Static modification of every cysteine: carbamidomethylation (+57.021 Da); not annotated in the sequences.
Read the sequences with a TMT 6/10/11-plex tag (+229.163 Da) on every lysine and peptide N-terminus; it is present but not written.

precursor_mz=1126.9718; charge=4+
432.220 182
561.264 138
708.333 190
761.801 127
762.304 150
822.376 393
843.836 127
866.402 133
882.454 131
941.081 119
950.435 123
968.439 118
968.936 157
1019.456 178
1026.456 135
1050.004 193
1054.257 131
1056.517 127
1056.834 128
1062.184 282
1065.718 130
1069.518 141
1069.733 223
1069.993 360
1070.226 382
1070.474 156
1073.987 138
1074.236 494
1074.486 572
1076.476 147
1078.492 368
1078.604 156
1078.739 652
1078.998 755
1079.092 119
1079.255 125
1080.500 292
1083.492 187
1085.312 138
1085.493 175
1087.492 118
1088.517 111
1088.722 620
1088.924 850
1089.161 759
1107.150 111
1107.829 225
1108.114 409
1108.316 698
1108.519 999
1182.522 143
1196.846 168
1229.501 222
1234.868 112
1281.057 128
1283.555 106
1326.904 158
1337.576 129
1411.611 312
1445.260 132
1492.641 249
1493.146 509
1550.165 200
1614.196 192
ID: QS(ph)S(ph)VKSQNNASGENFSQM(ox)NFYNQYS(ph)GANFEQER
Estimated probability: 20%
Other possibilities: QS(ph)SVKSQNNAS(ph)GENFSQM(ox)NFYNQYS(ph)GANFEQER - 15%; QS(ph)SVKS(ph)QNNASGENFSQM(ox)NFYNQYS(ph)GANFEQER - 15%; QSS(ph)VKSQNNAS(ph)GENFSQM(ox)NFYNQYS(ph)GANFEQER - 10%
Measured neutral mass: 4503.858 Da
Matched peaks (best match): 432.220 y3 | 561.264 y4 | 708.333 y5 | 822.376 y6 | 950.435 y8 | 761.801 y12 2+ | 968.439 b13 2+ | 1019.456 y9-H3PO4 | 1182.522 y10-H3PO4 | 866.402 b11-H2O 2+ | 1050.004 b15-H3PO4 2+ | 762.304 y12 2+ iso1 | 968.936 b13 2+ iso1

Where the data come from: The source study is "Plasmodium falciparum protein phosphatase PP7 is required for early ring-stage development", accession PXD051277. The sample originates from Plasmodium falciparum 3D7. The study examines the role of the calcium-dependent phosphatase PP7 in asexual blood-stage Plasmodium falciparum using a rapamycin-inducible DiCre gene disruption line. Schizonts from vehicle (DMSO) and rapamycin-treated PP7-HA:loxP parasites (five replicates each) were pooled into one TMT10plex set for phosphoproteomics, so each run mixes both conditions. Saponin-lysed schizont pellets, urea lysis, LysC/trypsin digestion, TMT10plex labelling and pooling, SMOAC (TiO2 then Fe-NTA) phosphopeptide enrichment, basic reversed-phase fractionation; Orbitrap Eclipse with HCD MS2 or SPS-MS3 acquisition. Sample conditions: strain: 3D7 DiCre PP7-HA:loxP; material: schizonts (saponin-lysed parasite pellet); medium: RPMI 1640 with Albumax II in human erythrocytes; extract: SMOAC phosphopeptide enrichment, basic reversed-phase fractionation; tmt channels: vehicle (DMSO) vs rapamycin-induced PP7 disruption, 5 each; fraction: fraction 4. Digest: trypsin. Instrument: Orbitrap Eclipse (fragmentation by CID).